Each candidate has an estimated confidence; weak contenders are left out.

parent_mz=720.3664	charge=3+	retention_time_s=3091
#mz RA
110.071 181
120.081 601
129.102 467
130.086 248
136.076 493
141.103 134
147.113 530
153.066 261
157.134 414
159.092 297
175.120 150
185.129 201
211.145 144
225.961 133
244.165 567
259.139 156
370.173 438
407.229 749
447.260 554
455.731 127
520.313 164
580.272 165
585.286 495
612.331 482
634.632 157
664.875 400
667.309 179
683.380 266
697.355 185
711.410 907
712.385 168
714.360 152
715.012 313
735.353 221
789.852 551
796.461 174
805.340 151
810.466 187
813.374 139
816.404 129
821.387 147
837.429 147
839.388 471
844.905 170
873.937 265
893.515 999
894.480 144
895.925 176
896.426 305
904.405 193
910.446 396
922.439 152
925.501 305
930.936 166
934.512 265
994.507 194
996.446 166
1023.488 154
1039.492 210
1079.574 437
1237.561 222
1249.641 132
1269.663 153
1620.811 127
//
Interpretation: ALNNPFQHVVEPLDPEDPK
Posterior probability: 0.90
Modified residues: none; Elemental formula: C97H147N25O31; Monoisotopic mass: 2158.0695 Da; Backbone bonds with an ion: 8 of 18; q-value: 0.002; Measured neutral mass: 2158.077 Da; Order taken from the database: A1-L2, P5-H8, P12-D14, P15-D17
Fragment annotation:
mz,ion
147.113,y1
244.165,y2
585.286,y5
910.446,y8
455.731,y8(2+)
1039.492,y9
873.937,y15(2+)
185.129,b2
922.439,b8
1249.641,b11
129.102,y1-H2O
130.086,y1-NH3
816.404,y14-H2O(2+)
157.134,a2
714.360,p-H2O(3+)
110.071,imm(H)
120.081,imm(F)

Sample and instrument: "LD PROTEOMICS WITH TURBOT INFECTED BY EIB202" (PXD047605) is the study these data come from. The sample is from Scophthalmus maximus. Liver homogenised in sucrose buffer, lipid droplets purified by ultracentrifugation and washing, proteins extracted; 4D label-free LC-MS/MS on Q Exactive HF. Proteolysis: trypsin. These are HCD spectra acquired on Q Exactive HF.